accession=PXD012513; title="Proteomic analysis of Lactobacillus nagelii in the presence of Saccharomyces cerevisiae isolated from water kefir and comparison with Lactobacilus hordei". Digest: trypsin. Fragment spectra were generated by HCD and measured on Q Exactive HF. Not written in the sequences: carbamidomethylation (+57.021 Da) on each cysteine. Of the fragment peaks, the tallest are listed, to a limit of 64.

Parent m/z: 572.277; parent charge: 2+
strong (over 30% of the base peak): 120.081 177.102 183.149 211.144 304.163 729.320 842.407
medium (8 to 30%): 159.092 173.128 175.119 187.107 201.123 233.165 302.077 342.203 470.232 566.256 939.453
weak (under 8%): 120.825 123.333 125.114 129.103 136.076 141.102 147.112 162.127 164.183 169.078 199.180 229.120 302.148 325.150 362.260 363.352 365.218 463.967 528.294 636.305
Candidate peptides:
- GFPIYFDER [99%]
Theoretical neutral mass: 1142.5397 Da
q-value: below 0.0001
Annotated peaks: y5 729.320, internal-PI-CO 183.149, immonium F 120.081, internal-PI 211.144, y2 304.163, a2 177.102, y6 842.407, y7 939.453, y7(2+) 470.232, y1 175.119, y4 566.256, b3 302.148, immonium Y 136.076, internal-PIYFD 636.305